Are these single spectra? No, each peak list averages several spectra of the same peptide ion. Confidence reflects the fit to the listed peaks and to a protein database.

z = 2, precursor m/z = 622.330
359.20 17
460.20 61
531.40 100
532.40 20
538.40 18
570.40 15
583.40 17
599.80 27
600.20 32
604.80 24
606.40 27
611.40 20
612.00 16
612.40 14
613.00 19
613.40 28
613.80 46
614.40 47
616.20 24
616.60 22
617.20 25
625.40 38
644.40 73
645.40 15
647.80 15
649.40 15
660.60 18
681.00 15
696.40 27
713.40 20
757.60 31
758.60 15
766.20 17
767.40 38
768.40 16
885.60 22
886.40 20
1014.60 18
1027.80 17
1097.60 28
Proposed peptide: DNEQLLAELAK, confident
Modifications: none | Chemical formula: C53H90N14O20 | Monoisotopic mass: 1242.6456 Da | Explained intensity: 54% | Cleavages seen: 7 of 10
Interpreted peaks: 359.20 b3; 460.20 y4; 531.40 y5; 532.40 y5 M+1; 600.20 b5; 613.80 p-H2O++; 644.40 y6; 645.40 y6 M+1; 696.40 b6-NH3; 713.40 b6; 757.60 y7; 758.60 y7 M+1; 767.40 b7-NH3; 768.40 b7-NH3 M+1; 885.60 y8; 1014.60 y9; 1097.60 b10

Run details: The sample under study is from Danio rerio. These are CID spectra. Low-resolution MS/MS; allow 0.5 m/z on fragment masses.